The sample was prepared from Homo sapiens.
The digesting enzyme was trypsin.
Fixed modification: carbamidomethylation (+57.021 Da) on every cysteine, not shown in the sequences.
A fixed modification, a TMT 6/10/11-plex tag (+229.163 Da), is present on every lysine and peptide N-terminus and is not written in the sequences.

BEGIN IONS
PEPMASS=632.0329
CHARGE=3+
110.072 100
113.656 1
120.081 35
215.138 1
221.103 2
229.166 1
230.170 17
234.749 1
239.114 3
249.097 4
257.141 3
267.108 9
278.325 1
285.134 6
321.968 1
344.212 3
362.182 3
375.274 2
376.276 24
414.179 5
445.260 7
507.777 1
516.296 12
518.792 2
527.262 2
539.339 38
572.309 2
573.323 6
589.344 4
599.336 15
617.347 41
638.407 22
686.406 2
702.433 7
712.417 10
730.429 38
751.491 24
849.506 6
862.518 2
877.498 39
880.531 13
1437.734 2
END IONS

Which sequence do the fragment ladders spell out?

The neutral mass calculated from the precursor m/z 632.0329 and charge 3+ is 1893.077 Da.

From the C-terminus, the y series, with water plus one proton (19.018) as its origin:
y1 376.276: +357.258 = K(+229.16)
y2 539.339: +163.063 = Y
y3 638.407: +99.068 = V
y4 751.491: +113.084 = L/I
y5 880.531: +129.040 = E
From the end of the y ladder to the whole peptide (MH+): 1013.55 = a gap of unknown composition

b ladder from the N-terminus, baseline proton = 1.007:
b1 344.212: +343.205 = N with the terminal +229.16
b2 445.260: +101.048 = T
b3 516.296: +71.036 = A
b4 617.347: +101.051 = T
b5 730.429: +113.082 = L/I
b6 877.498: +147.069 = F

b 877.498 plus y 880.531 differs from the neutral mass plus two protons by 137.06 = H

The peptide in the match is NTATIFHELVYK, at 1893.077 Da by calculation. The ladders do not distinguish L from I.

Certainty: 0.99
Fragment matches:
Imm-H	110.072
b(4)	617.347
b(6)	877.498
b(5)	730.429
y(2)	539.339
Imm-F	120.081
y(1)	376.276
y(4)	751.491
y(3)	638.407
tag ion	230.170
b(4)-H2O	599.336
y(5)	880.531
b(3)	516.296
b(5)-H2O	712.417
internal HE	267.108
b(2)	445.260
a(5)	702.433
a(6)	849.506
internal FH	285.134
internal FHE	414.179
internal HE-H2O	249.097
b(1)	344.212
internal HE-CO	239.114
internal FH-CO	257.141
y(5)-H2O	862.518
internal IFHE	527.262
b(8)²⁺	572.309
b(7)²⁺	507.777
internal TI	215.138